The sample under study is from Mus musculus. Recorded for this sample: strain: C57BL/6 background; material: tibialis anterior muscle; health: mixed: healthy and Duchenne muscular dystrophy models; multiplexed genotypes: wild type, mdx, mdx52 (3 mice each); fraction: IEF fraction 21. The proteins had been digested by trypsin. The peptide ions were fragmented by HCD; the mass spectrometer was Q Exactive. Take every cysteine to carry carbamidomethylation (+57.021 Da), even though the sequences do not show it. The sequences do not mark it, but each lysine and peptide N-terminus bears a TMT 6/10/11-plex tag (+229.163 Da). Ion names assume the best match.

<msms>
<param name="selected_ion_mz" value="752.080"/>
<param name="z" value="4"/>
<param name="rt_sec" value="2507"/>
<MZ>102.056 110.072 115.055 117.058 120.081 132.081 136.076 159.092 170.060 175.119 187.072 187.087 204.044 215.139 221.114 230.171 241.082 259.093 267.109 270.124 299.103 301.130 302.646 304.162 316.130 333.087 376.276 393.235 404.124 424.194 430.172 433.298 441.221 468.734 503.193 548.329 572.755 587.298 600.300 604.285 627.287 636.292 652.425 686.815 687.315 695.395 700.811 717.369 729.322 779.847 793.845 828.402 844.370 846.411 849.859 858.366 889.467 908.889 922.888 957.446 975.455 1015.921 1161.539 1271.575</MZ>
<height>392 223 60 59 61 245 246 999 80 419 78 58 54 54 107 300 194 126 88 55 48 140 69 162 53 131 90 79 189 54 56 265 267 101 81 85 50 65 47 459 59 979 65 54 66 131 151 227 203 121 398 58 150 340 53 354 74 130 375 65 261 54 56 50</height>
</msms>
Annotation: 159.092 [imm. W]; 636.292 [b8^2+]; 604.285 [y4]; 175.119 [y1]; 793.845 [b11^2+]; 102.056 [imm. E]; 922.888 [b13^2+]; 858.366 [b12^2+]; 846.411 [y6]; 230.171 [whole tag]; 441.221 [y3]; 975.455 [y7]; 136.076 [imm. Y]; 717.369 [y5]; 110.072 [imm. H]; 729.322 [b10^2+]; 241.082 [internal EE-18]; 304.162 [y2]; 700.811 [b9^2+]; 301.130 [internal YH]; 259.093 [internal EE]; 221.114 [y3^2+]; 468.734 [b5^2+]; 267.109 [internal HE]; 393.235 [b1]; 187.072 [internal EG]; 302.646 [y4^2+]; 957.446 [y7-18]; 627.287 [b8-18^2+]; 828.402 [y6-18]; 1161.539 [y8]; 430.172 [internal YHE]; 1015.921 [b14^2+]; 424.194 [y3-17]; 316.130 [internal EW]; 849.859 [b12-17^2+]; 1271.575 [b8]; 572.755 [y8-17^2+]
Best match: YEREEGYDEGEEEWEEIYHER
Probability: 0.99
Next best: none close
PTMs: only the fixed ones; Formula: C128[13C]4H182N31[15N]O49; Protein: Titin (Ttn, A2ASS6); Taxon: Mus musculus; Specificity: one end was not made by the enzyme